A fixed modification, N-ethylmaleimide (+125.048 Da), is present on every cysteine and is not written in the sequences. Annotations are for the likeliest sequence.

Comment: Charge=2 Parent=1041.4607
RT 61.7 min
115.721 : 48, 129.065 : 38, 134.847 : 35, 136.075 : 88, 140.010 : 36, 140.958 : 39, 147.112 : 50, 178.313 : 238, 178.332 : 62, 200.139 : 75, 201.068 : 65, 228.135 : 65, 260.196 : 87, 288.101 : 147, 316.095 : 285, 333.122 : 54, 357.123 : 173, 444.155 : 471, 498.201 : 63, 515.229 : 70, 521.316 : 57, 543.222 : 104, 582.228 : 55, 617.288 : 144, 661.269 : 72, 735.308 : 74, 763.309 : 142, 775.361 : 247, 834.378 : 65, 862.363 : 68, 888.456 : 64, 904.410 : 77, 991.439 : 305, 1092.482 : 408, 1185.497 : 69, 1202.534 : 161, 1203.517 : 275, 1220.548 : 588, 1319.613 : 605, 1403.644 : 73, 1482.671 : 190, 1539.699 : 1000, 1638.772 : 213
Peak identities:
y1: 147.112
y2: 260.196
y4: 617.288
y6: 775.361
y7: 904.410
y8: 991.439
y9: 1092.482
y10: 1220.548
y11: 1319.613
y12: 1482.671
y13: 1539.699
y14: 1638.772
b2: 316.095
b3: 444.155
b4: 543.222
b6: 763.309
b7: 862.363
y10-18: 1202.534
y10-17: 1203.517
b5-18: 582.228
a2: 288.101
a4: 515.229
a6: 735.308
a7: 834.378
internal QV-28: 200.139
internal QV: 228.135
internal CQ: 357.123
Imm-Y: 136.075
Best match: SCQVGYVQTSEGTCELK (almost certain, 99%)
PTMs: only the fixed ones
Molecular formula: C87H136N22O33S2
Theoretical neutral mass: 2080.9082 Da
Intensity explained: 86%
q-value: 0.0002
Residues the ladder does not order: S1-C2, G12-T13, C14-E15

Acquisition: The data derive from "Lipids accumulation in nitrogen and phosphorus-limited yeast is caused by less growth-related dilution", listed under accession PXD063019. Species in the dataset: Yarrowia lipolytica and Rhodotorula toruloides. Experimental condition: strain: IFO0880; material: cells; method: label-free data-dependent acquisition, Orbitrap Fusion Lumos. Protease used: trypsin. How were the ions fragmented? By HCD.